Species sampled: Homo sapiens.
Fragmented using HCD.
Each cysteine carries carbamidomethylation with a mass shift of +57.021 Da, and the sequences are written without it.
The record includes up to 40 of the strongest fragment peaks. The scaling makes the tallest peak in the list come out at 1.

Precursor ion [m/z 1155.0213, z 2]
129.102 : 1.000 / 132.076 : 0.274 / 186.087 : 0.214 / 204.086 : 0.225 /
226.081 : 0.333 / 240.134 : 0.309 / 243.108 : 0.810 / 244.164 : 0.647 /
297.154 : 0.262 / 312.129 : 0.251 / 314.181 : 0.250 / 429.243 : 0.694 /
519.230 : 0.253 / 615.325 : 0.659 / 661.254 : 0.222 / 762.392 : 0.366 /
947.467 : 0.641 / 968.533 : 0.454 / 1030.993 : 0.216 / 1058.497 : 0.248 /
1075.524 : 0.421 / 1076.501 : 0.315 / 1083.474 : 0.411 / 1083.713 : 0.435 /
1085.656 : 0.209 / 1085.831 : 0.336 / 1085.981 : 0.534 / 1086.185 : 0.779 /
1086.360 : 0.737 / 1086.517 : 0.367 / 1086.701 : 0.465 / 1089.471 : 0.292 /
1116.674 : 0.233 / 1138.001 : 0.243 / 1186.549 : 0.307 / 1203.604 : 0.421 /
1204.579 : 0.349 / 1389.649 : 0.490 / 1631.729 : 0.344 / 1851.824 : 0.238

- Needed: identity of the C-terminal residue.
  Proline (P).

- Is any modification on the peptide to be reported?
  None.

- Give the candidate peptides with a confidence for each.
    NQSQGYNQWQQGQFWGQKP: 99%

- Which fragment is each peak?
  b2 (243.108), y4 (429.243), y5 (615.325), y2 (244.164), y8 (947.467), y11 (1389.649), y10 (1203.604), y9 (1075.524), y6 (762.392), y13 (1631.729), b2-NH3 (226.081), y10-NH3 (1186.549), y18-NH3²⁺ (1089.471), int. GQFW (519.230), b3-H2O (312.129), int. GQK (314.181), y9-NH3 (1058.497), y15 (1851.824), b6-NH3 (661.254), int. QG (186.087)

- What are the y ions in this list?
  y2, y4, y5, y6, y8, y9, y10, y11, y13 and y15.

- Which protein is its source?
  Heterogeneous nuclear ribonucleoprotein U (HNRNPU, Q00839), residues 797 to 815.